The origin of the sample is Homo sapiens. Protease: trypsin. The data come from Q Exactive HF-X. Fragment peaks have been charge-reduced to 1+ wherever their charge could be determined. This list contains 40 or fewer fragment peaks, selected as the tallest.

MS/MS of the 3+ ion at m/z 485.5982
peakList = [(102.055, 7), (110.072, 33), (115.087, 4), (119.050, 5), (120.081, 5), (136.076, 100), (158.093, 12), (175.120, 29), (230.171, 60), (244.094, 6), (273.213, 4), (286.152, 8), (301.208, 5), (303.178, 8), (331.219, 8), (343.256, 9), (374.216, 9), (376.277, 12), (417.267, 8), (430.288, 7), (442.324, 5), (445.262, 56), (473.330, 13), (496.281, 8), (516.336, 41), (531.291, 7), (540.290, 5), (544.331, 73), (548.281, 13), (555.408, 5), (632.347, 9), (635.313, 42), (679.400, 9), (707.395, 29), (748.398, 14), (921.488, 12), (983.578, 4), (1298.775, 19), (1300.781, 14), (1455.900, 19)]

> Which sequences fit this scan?
[TMT6plex]-TNVYISSSAGAR
Certainty: high

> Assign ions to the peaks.
immonium Y 136.076
b3 544.331
cleaved tag 230.171
b2 445.262
y7 635.313
a3 516.336
y1 175.120
b4 707.395
y8 748.398
y6 548.281
y1-17 158.093
y4 374.216
a4 679.400
b1 331.219
y3 303.178
a2 417.267
y3-17 286.152